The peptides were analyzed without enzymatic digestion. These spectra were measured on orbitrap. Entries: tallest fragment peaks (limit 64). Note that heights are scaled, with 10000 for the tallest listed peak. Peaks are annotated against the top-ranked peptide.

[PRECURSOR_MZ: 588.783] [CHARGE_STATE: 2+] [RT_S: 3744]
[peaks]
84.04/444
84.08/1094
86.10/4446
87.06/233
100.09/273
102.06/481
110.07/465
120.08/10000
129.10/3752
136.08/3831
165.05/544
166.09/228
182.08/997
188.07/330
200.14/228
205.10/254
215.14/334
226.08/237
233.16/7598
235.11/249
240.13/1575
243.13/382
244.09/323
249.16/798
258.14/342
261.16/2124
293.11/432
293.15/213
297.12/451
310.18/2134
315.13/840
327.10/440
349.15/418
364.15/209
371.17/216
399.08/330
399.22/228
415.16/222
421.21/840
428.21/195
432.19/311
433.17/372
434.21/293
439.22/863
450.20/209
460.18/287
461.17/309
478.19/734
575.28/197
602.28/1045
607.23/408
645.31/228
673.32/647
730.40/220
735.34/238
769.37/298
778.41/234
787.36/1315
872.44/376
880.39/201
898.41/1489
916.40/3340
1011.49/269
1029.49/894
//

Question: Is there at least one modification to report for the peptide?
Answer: No modification to report.

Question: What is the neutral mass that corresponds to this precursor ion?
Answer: From (m/z − 1.00728) × 2 we get 1175.551 Da.

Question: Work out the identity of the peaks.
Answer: imm(E-H2O) = 84.04, imm(K-NH3) = 84.08, imm(L/I) = 86.10, imm(N) = 87.06, imm(E) = 102.06, imm(F) = 120.08, imm(Y) = 136.08, y1 = 182.08, LE-CO internal = 215.14, EN-H2O internal = 226.08, a2 = 233.16, AY internal = 235.11, EK-H2O internal = 240.13, LE internal = 243.13, EN internal = 244.09, EK internal = 258.14, b2 = 261.16, YE internal = 293.11, y2-NH3 = 293.15, ENA-H2O internal = 297.12, y2 = 310.18, ENA internal = 315.13, NAY internal = 349.15, AYE internal = 364.15, y3-H2O = 421.21, LENA internal = 428.21, y3 = 439.22, ENAY internal = 478.19, b5 = 575.28, y4 = 602.28, y5 = 673.32, y6 = 787.36, y7 = 916.40, y8 = 1029.49

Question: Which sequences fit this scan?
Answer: FLENAYEKY
How sure: 0.99

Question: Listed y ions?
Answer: y1, y2, y3, y4, y5, y6, y7 and y8.